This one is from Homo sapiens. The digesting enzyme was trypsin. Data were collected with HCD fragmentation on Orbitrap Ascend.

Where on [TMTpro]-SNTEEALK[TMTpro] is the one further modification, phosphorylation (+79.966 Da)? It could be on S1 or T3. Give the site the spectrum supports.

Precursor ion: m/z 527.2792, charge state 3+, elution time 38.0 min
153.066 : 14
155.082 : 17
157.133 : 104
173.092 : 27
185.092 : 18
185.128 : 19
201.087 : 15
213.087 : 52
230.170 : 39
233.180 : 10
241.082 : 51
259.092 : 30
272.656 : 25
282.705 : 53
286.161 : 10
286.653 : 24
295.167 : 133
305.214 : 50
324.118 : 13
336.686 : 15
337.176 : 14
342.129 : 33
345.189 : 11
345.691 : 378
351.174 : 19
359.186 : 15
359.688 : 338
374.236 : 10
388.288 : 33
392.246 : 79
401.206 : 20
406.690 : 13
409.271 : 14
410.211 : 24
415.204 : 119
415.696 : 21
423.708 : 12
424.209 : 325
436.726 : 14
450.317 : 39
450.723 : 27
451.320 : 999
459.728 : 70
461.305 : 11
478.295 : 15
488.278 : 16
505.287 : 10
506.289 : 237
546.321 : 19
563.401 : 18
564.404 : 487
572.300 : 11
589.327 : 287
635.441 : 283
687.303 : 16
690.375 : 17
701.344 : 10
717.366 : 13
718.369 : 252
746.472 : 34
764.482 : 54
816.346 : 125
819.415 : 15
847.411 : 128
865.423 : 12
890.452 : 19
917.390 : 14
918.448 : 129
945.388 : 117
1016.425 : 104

Supporting ion data: b1 at 392.246 and b2 at 506.289. Fit: T3, not S1. Site = T3; peptide = [TMTpro]-SNT[Phospho]EEALK[TMTpro].

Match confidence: almost certain
What each peak is: int AL-CO at 157.133 | int EA-CO at 173.092 | int AL at 185.128 | int EA at 201.087 | int EE-H2O at 241.082 | int EE at 259.092 | y2++ at 282.705 | intact tag at 305.214 | y4-NH3++ at 374.236 | b1 at 392.246 | y1 at 451.320 | a2 at 478.295 | b2-H2O at 488.278 | b2 at 506.289 | y2 at 564.404 | b3-H3PO4 at 589.327 | y3 at 635.441 | b3 at 687.303 | b4-H3PO4 at 718.369 | y4-H2O at 746.472 | y4 at 764.482 | b4 at 816.346 | b5-H3PO4 at 847.411 | a5 at 917.390 | b6-H3PO4 at 918.448 | b5 at 945.388 | b6 at 1016.425